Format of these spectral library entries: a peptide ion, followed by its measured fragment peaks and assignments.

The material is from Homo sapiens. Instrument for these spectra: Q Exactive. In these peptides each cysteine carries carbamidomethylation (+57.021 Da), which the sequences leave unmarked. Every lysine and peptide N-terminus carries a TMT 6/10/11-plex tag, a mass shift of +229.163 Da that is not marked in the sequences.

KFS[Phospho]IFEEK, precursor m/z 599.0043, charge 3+
101.072 <0.012>
102.055 <0.033> imm. E
103.421 <0.014>
110.072 <0.246>
113.020 <0.016>
120.081 <0.372> imm. F
124.136 <0.012>
136.076 <0.159>
141.102 <0.022>
153.102 <0.018>
155.082 <0.019>
155.126 <0.027>
156.123 <0.059>
157.132 <0.017>
158.129 <0.020>
158.136 <0.035>
167.082 <0.074>
169.097 <0.017>
173.150 <0.110>
175.156 <0.034>
176.160 <0.061>
179.984 <0.015>
181.097 <0.014>
183.149 <0.029>
186.153 <0.030>
188.159 <0.063>
197.128 <0.022>
201.124 <0.020>
219.147 <0.018>
222.156 <0.017>
223.155 <0.016>
226.119 <0.046>
229.167 <0.025>
230.170 <1.000> whole tag
240.097 <0.017>
241.194 <0.015>
247.197 <0.063>
248.181 <0.071>
266.167 <0.016>
277.117 <0.019>
280.221 <0.034>
294.217 <0.035> b1++
295.151 <0.026>
302.462 <0.032>
313.243 <0.029>
313.711 <0.015>
315.722 <0.014>
333.190 <0.023>
353.754 <0.033>
358.228 <0.017>
368.821 <0.015>
375.272 <0.016>
376.276 <0.649> y1
377.938 <0.015>
402.262 <0.134> b3-H3PO4++
411.266 <0.030>
412.276 <0.015>
429.301 <0.021>
433.308 <0.020>
444.806 <0.083>
473.329 <0.021>
487.309 <0.033> y2-H2O
489.360 <0.172>
499.345 <0.028>
505.318 <0.234> y2
516.371 <0.020>
529.291 <0.029>
552.383 <0.020>
566.347 <0.085> prec-H3PO4+++
572.350 <0.024>
576.948 <0.017>
587.430 <0.069> b1
616.350 <0.067> y3-H2O
626.418 <0.054>
634.360 <0.180> y3
662.951 <0.015>
676.360 <0.021>
695.322 <0.031>
695.382 <0.024>
734.492 <0.020> b2
770.950 <0.030>
779.966 <0.024>
781.431 <0.221> y4
791.407 <0.018>
795.431 <0.021>
803.516 <0.028> b3-H3PO4
894.507 <0.031> y5
916.602 <0.017> b4-H3PO4
963.536 <0.056> y6-H3PO4
1036.586 <0.016>
1110.599 <0.025> y7-H3PO4
1384.787 <0.034>
1388.780 <0.027>
Reliability: almost certain, 99%

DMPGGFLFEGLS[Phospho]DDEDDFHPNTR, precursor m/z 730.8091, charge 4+
101.071 <0.033>
102.056 <0.079> imm. E
103.055 <0.059>
110.072 <0.136> imm. H
115.087 <0.031>
120.081 <1.000> imm. F
136.076 <0.081>
138.055 <0.022>
139.087 <0.018>
141.066 <0.015>
141.102 <0.037>
143.118 <0.036> int(GL-CO)
155.082 <0.082> int(PG)
157.134 <0.016>
167.082 <0.036>
167.118 <0.024>
169.061 <0.016> int(EG-H2O)
169.097 <0.058>
169.134 <0.037>
171.113 <0.023> int(GL)
172.108 <0.021>
175.119 <0.071> y1
176.160 <0.018>
177.103 <0.015>
181.097 <0.020>
183.113 <0.025>
183.149 <0.025>
185.056 <0.018>
185.092 <0.016>
185.129 <0.016>
187.072 <0.020> int(EG)
195.113 <0.058>
197.128 <0.027>
199.072 <0.024>
199.108 <0.021>
201.124 <0.021>
211.145 <0.023>
212.103 <0.045> int(PN)
213.087 <0.024>
217.082 <0.022> int(DE-CO)
226.119 <0.031>
227.067 <0.017> int(DE-H2O)
227.103 <0.020>
230.170 <0.166> whole tag
233.165 <0.050> int(FL-CO)
240.134 <0.038>
240.171 <0.021>
241.082 <0.035>
245.077 <0.034> int(DE)
248.181 <0.090>
249.124 <0.065> int(FE-CO)
252.135 <0.049>
259.093 <0.017>
261.160 <0.027> int(FL)
266.150 <0.037>
268.166 <0.033>
276.167 <0.021> y2
277.119 <0.073> int(FE)
302.466 <0.016>
308.198 <0.028>
323.172 <0.026>
334.140 <0.035> int(FEG)
337.224 <0.017>
339.202 <0.025>
345.198 <0.055> b1
349.187 <0.086>
376.276 <0.303>
380.193 <0.037>
390.208 <0.020> y3
410.240 <0.032>
433.298 <0.025>
446.239 <0.035>
447.314 <0.046>
448.243 <0.016> a2
463.308 <0.020>
470.235 <0.027> y4-NH3
473.329 <0.166>
475.344 <0.033>
476.238 <0.091> b2
481.278 <0.015>
487.263 <0.421> y4
489.359 <0.023>
504.335 <0.138>
505.331 <0.019>
543.295 <0.036>
544.366 <0.038>
575.372 <0.073>
581.220 <0.019>
592.795 <0.016>
606.309 <0.024> y5-H2O
608.804 <0.030>
624.321 <0.068> y5
630.312 <0.022> b4
657.452 <0.018>
687.334 <0.148> b5
771.390 <0.046> y6
806.407 <0.065> a6
834.403 <0.202> b6
886.421 <0.017> y7
947.487 <0.052> b7
Reliability: highly likely, 90%

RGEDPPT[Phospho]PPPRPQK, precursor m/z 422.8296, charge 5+
102.055 <0.025> imm. E
110.072 <0.072>
112.087 <0.073> imm. R-NH3
113.071 <0.017>
115.087 <0.057>
116.071 <0.042>
136.076 <0.030>
139.087 <0.027>
153.102 <0.264>
155.118 <0.027>
157.109 <0.018>
158.092 <0.028>
167.082 <0.022>
167.118 <0.031> int(PP-CO)
173.150 <0.021>
175.119 <0.161>
176.160 <0.023>
177.103 <0.018>
181.097 <0.125>
188.160 <0.023>
193.639 <0.017> b1++
194.129 <0.030>
195.113 <0.056> int(PP)
203.184 <0.022>
208.153 <0.017>
209.092 <0.039>
212.139 <0.028>
213.123 <0.028>
222.124 <0.021>
226.119 <0.022> int(PQ)
229.167 <0.017>
230.170 <0.385> whole tag
237.134 <0.037>
247.197 <0.064>
248.181 <0.066>
250.155 <0.160>
252.171 <0.020>
254.161 <0.075> int(PR)
272.172 <0.019>
272.674 <0.084>
278.150 <0.200>
286.671 <0.124> b3++
289.207 <0.036>
295.185 <0.040>
296.161 <0.023>
299.187 <0.018>
301.198 <0.022> y3++
306.193 <0.048>
308.193 <0.228>
313.243 <0.024>
317.203 <0.020>
333.693 <0.031>
334.188 <0.046>
335.179 <0.144> b4-H2O++
343.255 <0.017>
343.684 <0.037>
344.185 <1.000> b4++
344.250 <0.023>
347.208 <0.065>
351.214 <0.043> int(PPR)
358.229 <0.025>
362.224 <0.029>
366.733 <0.045>
376.276 <0.272> y1
379.248 <0.037> y4++
384.240 <0.025>
389.900 <0.016>
390.257 <0.023>
392.210 <0.017>
392.711 <0.339> b5++
427.271 <0.017>
427.775 <0.231> y5++
430.287 <0.016>
433.298 <0.016>
445.262 <0.021>
458.271 <0.017>
463.273 <0.055>
467.788 <0.033> y6-NH3++
473.329 <0.081>
475.344 <0.020>
475.799 <0.022>
476.301 <0.371> y6++
482.756 <0.032> b7-H3PO4++
487.308 <0.026> y2-NH3
504.335 <0.031> y2
524.828 <0.103> y7++
555.310 <0.040> b3-NH3
558.337 <0.021>
566.348 <0.050> y8-H3PO4++
572.338 <0.022> b3
580.343 <0.058>
594.336 <0.019>
601.388 <0.209> y3
669.352 <0.025> b4-H2O
670.337 <0.045> b4-NH3
687.364 <0.114> b4
690.357 <0.017>
794.467 <0.037>
796.483 <0.028>
797.478 <0.043>
Reliability: almost certain, 99%